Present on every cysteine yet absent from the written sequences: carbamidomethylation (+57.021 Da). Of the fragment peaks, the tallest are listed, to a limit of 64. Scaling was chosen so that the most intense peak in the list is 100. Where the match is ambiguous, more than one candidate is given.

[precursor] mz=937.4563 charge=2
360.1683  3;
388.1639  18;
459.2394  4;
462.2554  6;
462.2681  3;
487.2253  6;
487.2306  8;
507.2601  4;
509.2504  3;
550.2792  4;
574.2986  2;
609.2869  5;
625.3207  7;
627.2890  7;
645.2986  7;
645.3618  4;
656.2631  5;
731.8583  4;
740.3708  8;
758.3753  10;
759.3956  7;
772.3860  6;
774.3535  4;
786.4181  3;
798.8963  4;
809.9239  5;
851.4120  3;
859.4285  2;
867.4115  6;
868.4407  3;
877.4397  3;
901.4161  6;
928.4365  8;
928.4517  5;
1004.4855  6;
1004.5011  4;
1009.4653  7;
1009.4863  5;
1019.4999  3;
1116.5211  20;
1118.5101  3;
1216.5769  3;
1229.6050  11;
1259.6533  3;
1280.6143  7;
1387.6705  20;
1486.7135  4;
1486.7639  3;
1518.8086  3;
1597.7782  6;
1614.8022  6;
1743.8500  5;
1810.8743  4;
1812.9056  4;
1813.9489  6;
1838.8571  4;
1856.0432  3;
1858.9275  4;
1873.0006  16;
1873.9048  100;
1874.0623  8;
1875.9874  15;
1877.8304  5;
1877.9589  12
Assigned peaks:
- a3, 360.1683
- b3, 388.1639
- a4, 459.2394
- y4, 462.2554
- b4, 487.2306
- y5, 625.3207
- b6-H2O, 627.2890
- b6, 645.2986
- b7-H2O, 740.3708
- b7, 758.3753
- y6, 772.3860
- y14-H2O(2+), 798.8963
- y7, 901.4161
- precursor-H2O(2+), 928.4517
- y9, 1116.5211
- y10, 1229.6050
- y12, 1387.6705
- y13, 1486.7639
- y14-NH3, 1597.7782
- y14, 1614.8022
- precursor, 1873.9048
Match: MQQVGTISQEFYTDVK
Reliability: firm, 99%
Competing matches: -
Elemental formula: C82H128N20O28S | Theoretical neutral mass: 1872.8928 Da | Precursor error: +2.8 ppm | Explained intensity: 55% | Source protein: Uncharacterized protein (D1632_13190, A0A3M7L745) | Position in protein: 305-320 | Protein's organism: Chryseobacterium nematophagum | Measured neutral mass: 1872.898 Da

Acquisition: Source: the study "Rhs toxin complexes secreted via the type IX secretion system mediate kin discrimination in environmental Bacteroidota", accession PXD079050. The sample is from Chryseobacterium nematophagum. Sample details: material: culture supernatant (secreted proteins); genotype: wild type; time: overnight culture; extract: TCA precipitation. For digestion, trypsin was used. Spectra from timsTOF HT.